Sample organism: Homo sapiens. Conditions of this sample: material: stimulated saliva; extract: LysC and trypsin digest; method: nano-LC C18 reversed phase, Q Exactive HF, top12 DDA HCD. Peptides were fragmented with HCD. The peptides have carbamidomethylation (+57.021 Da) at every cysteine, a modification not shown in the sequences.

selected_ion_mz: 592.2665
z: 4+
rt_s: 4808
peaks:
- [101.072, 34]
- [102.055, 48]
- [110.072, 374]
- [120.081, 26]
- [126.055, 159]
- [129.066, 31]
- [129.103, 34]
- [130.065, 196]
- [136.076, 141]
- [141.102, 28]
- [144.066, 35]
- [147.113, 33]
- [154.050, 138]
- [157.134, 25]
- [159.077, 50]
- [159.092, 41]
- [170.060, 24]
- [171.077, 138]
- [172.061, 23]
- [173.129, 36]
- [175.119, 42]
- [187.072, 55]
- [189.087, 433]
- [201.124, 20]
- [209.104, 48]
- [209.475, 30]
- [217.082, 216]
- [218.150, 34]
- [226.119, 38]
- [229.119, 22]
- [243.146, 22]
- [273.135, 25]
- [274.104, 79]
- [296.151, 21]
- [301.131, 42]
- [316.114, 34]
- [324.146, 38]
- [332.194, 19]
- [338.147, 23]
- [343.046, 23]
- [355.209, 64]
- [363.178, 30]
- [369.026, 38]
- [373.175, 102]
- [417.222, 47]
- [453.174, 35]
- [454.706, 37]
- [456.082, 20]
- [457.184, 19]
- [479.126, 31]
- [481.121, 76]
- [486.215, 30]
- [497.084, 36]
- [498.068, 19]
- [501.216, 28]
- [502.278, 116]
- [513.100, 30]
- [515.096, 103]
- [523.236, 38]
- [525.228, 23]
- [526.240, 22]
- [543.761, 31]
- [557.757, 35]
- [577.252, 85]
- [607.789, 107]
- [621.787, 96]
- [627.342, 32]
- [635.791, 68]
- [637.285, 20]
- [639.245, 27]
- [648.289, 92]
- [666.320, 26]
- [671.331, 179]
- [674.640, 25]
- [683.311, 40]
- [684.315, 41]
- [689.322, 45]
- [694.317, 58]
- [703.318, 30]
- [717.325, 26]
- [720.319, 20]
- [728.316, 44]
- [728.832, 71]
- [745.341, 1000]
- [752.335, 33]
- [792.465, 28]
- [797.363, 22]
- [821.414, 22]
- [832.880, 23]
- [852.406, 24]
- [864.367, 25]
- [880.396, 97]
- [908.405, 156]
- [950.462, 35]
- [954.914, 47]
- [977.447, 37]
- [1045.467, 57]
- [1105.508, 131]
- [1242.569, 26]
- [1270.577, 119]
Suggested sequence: SEGALDEAHWPQHYPACGGQR
ID confidence: 0.99
Modifications: only the fixed ones; Precursor error: +3.2 ppm; Matched intensity: 58%; Protein match: Carbonic anhydrase 6 (CA6, P23280); Residues: 26-46; Taxon: Homo sapiens
Fragment matches:
m/z 745.34: y7
m/z 189.09: a2
m/z 110.07: immonium H
m/z 217.08: b2
m/z 908.41: y8
m/z 136.08: immonium Y
m/z 1270.58: y11
m/z 373.18: y7^2+
m/z 648.29: y6
m/z 577.25: y5
m/z 274.10: b3
m/z 728.83: y12^2+
m/z 635.79: y11^2+
m/z 1045.47: y9
m/z 187.07: int(EG)
m/z 159.08: int(EG-CO)
m/z 209.10: int(AH)
m/z 102.06: immonium E
m/z 417.22: y4
m/z 954.91: y16^2+
m/z 728.32: y7-NH3
m/z 175.12: y1
m/z 301.13: int(HY)
m/z 159.09: immonium W
m/z 324.15: int(HW)
m/z 226.12: int(PQ)
m/z 523.24: y9^2+
m/z 454.71: y8^2+
m/z 453.17: int(DEAH)
m/z 101.07: immonium Q
m/z 316.11: int(DEA)
m/z 129.07: int(GA)
m/z 363.18: int(PQH)
m/z 717.33: y19^3+
m/z 674.64: y17^3+
m/z 273.14: int(HY-CO)
m/z 832.88: y14^2+
m/z 338.15: int(EAH)
m/z 229.12: int(LD)
m/z 526.24: int(PQHY)
m/z 797.36: y13^2+
m/z 296.15: int(HW-CO)
m/z 720.32: y12-NH3^2+
m/z 201.12: int(LD-CO)